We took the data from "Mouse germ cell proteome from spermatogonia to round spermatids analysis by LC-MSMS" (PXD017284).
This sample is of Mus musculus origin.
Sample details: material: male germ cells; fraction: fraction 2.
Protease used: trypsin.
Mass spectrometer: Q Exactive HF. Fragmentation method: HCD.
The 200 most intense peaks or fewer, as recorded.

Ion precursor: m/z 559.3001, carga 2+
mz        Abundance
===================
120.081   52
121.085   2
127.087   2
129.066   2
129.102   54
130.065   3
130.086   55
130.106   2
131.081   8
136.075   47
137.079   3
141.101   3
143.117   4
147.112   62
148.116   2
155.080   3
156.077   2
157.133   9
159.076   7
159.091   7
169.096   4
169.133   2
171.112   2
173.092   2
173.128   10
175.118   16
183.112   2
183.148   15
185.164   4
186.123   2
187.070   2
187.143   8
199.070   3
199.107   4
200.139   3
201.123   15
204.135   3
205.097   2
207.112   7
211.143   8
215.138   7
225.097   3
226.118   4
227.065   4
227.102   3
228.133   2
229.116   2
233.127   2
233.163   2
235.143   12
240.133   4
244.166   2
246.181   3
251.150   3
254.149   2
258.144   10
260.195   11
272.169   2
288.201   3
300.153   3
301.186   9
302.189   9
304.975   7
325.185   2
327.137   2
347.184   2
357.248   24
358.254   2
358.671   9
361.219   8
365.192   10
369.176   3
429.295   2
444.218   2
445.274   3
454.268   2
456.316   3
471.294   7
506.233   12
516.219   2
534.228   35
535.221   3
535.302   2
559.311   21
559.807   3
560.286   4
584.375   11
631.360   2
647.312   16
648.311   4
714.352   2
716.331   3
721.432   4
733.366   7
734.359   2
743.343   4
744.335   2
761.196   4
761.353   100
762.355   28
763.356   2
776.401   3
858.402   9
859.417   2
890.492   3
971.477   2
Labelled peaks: y1 (147.11), y2 (260.20), y3 (357.25), y4 (471.29), y5 (584.38), y6 (721.43), y6 2+ (361.22), b2 (227.07), b5 (534.23), b6 (647.31), b7 (761.35), b8 (858.40), y1-H2O (129.10), y1-NH3 (130.09), y4-NH3 (454.27), b5-H2O (516.22), b7-H2O (743.34), a2 (199.07), a5 (506.23), internal-GL-CO (143.12), internal-GL (171.11), internal-PL-CO (183.15), internal-LN-CO (200.14), internal-PL (211.14), internal-LN (228.13), internal-LH (251.15), internal-LNP (325.19), internal-HLN (365.19), y1-H2O isotope (130.11), y1 isotope (148.12), y3 isotope (358.25), b6 isotope (648.31), b7 isotope (762.36), b7 2nd isotope (763.36)
Peptide: [Gln->pyro-Glu]-QDGLHLNPLK [near certain]
Calculated monoisotopic mass: 1116.5928 Da | Backbone bonds with an ion: 7 of 9 | Species: Mus musculus | Neutral mass: 1116.586 Da | Residues whose order the peaks leave open: Q1-D2, G3-L4